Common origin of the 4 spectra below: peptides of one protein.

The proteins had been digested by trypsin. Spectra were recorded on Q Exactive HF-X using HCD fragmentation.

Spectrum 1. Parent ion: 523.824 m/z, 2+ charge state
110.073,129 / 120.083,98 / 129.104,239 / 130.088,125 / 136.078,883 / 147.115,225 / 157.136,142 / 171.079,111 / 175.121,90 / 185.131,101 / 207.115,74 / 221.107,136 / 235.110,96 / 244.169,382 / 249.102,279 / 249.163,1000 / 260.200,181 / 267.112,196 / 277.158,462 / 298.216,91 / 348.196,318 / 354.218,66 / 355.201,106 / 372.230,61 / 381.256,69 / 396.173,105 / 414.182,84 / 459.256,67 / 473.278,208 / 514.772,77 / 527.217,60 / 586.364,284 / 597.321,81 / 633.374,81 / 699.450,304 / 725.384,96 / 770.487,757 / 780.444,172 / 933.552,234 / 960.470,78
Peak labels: 147.115 -> y1, 244.169 -> y2, 372.230 -> y3, 473.278 -> y4, 586.364 -> y5, 699.450 -> y6, 770.487 -> y7, 933.552 -> y8, 277.158 -> b2, 348.196 -> b3, 129.104 -> y1-H2O, 130.088 -> y1-NH3, 354.218 -> y3-H2O, 355.201 -> y3-NH3, 249.163 -> a2, 157.136 -> int AL-CO, 185.131 -> int AL, 207.115 -> int YA-CO, 235.110 -> int YA, 298.216 -> int ALL, 136.078 -> Imm-Y
Ranking:
  IYALLTQPK (almost certain, 99%)

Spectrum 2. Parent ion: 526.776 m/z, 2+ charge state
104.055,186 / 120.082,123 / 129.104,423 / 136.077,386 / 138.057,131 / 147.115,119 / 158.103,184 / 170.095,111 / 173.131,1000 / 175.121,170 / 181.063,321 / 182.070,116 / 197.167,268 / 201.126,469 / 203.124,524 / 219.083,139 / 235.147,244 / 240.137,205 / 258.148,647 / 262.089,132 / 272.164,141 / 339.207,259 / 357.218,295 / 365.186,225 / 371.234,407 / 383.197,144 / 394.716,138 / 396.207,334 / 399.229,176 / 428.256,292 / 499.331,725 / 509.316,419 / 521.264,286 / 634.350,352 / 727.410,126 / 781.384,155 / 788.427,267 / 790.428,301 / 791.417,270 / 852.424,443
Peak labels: 147.115 -> y1, 521.264 -> y5, 634.350 -> y6, 781.384 -> y7, 852.424 -> y8, 201.126 -> b2, 272.164 -> b3, 129.104 -> y1-H2O, 258.148 -> y2-H2O, 788.427 -> y8-CH4SO, 173.131 -> a2, 104.055 -> Imm-M
Ranking:
  SLAM[+15.9949]ISASEK (almost certain, 99%)

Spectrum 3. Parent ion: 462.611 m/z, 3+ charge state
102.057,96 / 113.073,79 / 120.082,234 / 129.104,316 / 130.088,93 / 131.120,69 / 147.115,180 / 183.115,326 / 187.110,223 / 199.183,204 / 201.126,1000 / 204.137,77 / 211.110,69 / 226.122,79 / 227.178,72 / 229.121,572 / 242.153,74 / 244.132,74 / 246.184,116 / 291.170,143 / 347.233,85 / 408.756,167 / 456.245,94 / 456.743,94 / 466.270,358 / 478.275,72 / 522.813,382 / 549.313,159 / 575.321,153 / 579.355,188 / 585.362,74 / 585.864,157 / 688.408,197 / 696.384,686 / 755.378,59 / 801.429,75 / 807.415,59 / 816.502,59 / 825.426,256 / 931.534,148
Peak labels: 147.115 -> y1, 204.137 -> y2, 291.170 -> y3, 575.321 -> y6, 688.408 -> y7, 816.502 -> y8, 408.756 -> y8++, 931.534 -> y9, 466.270 -> y9++, 522.813 -> y10++, 579.355 -> y11++, 229.121 -> b2, 129.104 -> y1-H2O, 130.088 -> y1-NH3, 187.110 -> y2-NH3, 211.110 -> b2-H2O, 102.057 -> a1, 201.126 -> a2, 199.183 -> int LL-CO, 227.178 -> int LL, 244.132 -> int DK
Ranking:
  EVLLDKLNGISGK (almost certain, 99%)
Likely interfering peptide: VEFAMTVK [z=2] - 246.184 -> y2, 347.233 -> y3, 478.275 -> y4, 549.313 -> y5, 696.384 -> y6, 825.426 -> y7

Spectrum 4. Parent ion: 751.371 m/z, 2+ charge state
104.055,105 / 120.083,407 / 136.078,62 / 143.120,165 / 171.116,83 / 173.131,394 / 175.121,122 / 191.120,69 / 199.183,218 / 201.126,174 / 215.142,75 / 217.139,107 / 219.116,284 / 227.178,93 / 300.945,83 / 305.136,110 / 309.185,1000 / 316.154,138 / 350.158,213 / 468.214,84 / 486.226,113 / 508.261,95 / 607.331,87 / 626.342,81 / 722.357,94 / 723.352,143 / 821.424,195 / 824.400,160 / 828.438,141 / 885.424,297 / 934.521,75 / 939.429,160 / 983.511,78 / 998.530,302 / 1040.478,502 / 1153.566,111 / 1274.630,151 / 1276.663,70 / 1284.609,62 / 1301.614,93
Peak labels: 175.121 -> y1, 508.261 -> y4, 607.331 -> y5, 722.357 -> y6, 885.424 -> y7, 1301.614 -> y11, 201.126 -> b2, 316.154 -> b3, 821.424 -> y7-CH4SO, 486.226 -> b5-H2O, 173.131 -> a2, 104.055 -> Imm-M, 136.078 -> Imm-Y
Ranking:
  SIDSTIYDVSVM[+15.9949]R (almost certain, 99%)
Likely interfering peptide: FAMITDTGYVNDR [z=2] - 219.116 -> b2, 350.158 -> b3, 723.352 -> y6, 824.400 -> y7, 939.429 -> y8, 1040.478 -> y9, 1153.566 -> y10, 1284.609 -> y11

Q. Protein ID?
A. HpcH/HpaI aldolase/citrate lyase family protein (RAK27_13175, A0AAW9JWD8, Carnobacterium maltaromaticum).

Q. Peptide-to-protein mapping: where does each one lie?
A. SLAMISASEK (30-39), IYALLTQPK (197-205), SIDSTIYDVSVMR (229-241), EVLLDKLNGISGK (309-321).

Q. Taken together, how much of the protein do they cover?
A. Covered: 45 of 409 residues = 11%.